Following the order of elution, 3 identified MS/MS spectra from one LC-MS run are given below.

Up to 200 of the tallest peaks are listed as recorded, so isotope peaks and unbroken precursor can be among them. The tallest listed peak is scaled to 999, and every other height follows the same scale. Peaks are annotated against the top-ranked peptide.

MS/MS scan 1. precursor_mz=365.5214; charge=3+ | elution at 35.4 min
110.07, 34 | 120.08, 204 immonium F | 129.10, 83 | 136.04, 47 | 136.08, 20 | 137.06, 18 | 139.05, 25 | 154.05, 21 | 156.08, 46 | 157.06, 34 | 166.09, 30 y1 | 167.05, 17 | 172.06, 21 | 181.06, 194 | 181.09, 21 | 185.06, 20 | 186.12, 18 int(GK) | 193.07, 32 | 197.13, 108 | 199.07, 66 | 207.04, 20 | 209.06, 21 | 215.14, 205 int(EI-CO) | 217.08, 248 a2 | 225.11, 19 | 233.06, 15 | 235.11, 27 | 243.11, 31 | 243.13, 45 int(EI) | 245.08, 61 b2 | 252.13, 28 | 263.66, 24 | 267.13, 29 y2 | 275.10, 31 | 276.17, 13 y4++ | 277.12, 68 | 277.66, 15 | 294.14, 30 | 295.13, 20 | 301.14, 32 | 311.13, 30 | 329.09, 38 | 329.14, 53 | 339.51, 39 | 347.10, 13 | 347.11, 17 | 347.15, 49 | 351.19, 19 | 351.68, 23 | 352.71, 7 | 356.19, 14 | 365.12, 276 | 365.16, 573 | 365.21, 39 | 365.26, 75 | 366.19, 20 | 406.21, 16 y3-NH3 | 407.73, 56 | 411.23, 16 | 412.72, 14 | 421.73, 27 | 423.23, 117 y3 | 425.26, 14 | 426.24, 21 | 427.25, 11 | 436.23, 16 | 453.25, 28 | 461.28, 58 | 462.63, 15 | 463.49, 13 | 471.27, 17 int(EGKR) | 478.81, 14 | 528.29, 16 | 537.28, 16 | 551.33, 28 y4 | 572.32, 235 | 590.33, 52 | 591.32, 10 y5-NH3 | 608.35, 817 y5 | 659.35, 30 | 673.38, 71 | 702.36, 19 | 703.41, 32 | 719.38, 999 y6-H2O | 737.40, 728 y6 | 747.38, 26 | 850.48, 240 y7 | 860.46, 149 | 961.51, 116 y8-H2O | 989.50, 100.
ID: DEIEGKRTF - confident

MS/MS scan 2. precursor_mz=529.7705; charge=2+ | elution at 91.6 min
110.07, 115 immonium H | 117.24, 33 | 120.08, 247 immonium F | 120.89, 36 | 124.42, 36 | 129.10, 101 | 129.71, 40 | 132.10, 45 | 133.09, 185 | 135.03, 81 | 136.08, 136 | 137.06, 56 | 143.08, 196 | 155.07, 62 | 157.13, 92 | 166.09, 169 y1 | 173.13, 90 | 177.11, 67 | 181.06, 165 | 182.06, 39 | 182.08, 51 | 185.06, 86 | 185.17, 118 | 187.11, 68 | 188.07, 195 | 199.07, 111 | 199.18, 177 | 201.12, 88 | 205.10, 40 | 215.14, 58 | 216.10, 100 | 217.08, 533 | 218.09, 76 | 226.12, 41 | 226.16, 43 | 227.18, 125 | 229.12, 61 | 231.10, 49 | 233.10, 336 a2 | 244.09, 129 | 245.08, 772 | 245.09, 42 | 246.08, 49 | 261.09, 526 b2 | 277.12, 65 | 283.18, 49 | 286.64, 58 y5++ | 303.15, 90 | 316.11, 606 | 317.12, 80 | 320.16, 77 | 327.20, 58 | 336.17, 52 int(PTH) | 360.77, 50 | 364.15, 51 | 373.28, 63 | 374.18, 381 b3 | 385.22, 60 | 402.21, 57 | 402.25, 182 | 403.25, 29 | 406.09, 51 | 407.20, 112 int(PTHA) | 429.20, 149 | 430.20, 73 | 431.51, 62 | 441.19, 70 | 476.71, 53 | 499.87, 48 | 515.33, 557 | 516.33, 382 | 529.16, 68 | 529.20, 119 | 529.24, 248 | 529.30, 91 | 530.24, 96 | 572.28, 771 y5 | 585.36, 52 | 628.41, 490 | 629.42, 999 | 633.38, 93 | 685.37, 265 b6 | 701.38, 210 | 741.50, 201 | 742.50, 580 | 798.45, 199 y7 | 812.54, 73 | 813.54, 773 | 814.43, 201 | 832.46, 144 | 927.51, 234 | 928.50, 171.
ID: MELLPTHAF - confident
Another precursor seems to contribute: DEALLIRNL, 2+, precursor 528.81. Ions: 132.10 is y1, 245.08 is b2, 316.11 is b3, 402.25 is y3, 429.20 is b4, 515.33 is y4, 628.41 is y5, 741.50 is y6, 812.54 is y7

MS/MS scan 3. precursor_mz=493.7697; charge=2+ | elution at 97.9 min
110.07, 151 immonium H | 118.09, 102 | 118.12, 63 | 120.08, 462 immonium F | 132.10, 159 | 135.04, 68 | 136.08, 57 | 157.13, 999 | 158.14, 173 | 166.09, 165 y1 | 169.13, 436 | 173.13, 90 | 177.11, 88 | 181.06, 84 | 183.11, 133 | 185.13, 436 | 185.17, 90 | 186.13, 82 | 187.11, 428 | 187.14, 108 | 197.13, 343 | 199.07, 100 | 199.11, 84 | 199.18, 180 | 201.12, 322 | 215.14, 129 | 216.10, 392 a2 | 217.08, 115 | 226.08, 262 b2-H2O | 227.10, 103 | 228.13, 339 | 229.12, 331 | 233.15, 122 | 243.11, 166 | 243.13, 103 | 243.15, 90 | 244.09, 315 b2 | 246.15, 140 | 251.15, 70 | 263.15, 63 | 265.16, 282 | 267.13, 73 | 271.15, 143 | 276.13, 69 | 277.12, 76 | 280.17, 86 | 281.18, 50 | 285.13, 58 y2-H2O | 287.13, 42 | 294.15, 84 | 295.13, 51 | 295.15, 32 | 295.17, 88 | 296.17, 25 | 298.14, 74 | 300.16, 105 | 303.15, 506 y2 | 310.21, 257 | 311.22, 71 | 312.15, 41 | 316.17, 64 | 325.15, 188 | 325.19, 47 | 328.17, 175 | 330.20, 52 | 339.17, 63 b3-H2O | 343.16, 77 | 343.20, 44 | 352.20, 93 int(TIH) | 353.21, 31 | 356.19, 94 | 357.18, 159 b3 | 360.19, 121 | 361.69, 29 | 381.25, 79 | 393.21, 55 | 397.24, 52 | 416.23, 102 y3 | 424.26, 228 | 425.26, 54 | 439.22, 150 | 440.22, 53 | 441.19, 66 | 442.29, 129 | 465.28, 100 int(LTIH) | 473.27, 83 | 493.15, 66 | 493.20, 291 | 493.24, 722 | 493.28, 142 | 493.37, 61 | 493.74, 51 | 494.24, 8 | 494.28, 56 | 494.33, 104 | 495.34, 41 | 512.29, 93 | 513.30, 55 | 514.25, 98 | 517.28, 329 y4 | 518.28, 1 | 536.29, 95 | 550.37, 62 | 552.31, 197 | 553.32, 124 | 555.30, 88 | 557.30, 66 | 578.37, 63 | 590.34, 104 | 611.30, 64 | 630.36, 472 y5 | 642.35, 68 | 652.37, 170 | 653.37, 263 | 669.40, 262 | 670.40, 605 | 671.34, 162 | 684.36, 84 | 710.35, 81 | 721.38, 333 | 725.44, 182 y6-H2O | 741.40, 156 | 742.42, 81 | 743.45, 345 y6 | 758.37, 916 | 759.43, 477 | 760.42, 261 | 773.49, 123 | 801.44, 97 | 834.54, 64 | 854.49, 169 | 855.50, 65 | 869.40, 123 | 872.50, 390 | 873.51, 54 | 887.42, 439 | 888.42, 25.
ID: NEILTIHF - confident
Another precursor seems to contribute: ALMPVLNQV, 2+, precursor 492.78. Ions: 118.09 is y1, 185.13 is b2, 246.15 is y2, 316.17 is b3, 360.19 is y3, 473.27 is y4, 512.29 is b5, 669.40 is y6

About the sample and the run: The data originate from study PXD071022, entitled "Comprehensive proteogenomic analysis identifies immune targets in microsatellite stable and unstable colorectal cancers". The origin of the sample is Homo sapiens. The workflow contained no protease digestion step. The instrument in this experiment was Orbitrap Ascend.